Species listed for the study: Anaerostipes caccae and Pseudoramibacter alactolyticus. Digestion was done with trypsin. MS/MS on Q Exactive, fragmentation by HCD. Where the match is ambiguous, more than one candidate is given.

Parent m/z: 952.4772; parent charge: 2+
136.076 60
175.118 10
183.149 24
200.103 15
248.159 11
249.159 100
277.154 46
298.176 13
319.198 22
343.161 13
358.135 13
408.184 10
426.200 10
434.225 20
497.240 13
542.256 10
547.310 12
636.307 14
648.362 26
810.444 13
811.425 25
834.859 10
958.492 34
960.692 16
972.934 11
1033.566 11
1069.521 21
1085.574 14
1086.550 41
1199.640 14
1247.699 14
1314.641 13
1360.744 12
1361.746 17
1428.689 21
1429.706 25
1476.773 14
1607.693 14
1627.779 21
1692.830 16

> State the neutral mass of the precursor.
The calculation (m/z − 1.00728) × 2 returns 1902.940 Da.

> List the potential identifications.
YIAQNDIQFYTIN(+0.98)ATK (confidence 0.99)

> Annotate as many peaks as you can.
y2+ = 248.159 | y3+ = 319.198 | y4+ = 434.225 | y5+ = 547.310 | y6+ = 648.362 | y7+ = 811.425 | y8+ = 958.492 | y9+ = 1086.550 | y10+ = 1199.640 | y11+ = 1314.641 | y12+ = 1428.689 | y14+ = 1627.779 | b2+ = 277.154 | y9-NH3+ = 1069.521 | a2+ = 249.159 | AQ internal = 200.103 | NDI internal = 343.161 | QND internal = 358.135 | Imm-Y = 136.076

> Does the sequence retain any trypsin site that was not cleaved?
None were missed.

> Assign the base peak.
The peak at m/z 249.159 comes from a2+, that is, the first 2 residues (YI), charge 1+, minus CO.

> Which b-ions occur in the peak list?
b2.

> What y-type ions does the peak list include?
y2, y3, y4, y5, y6, y7, y8, y9, y10, y11, y12 and y14.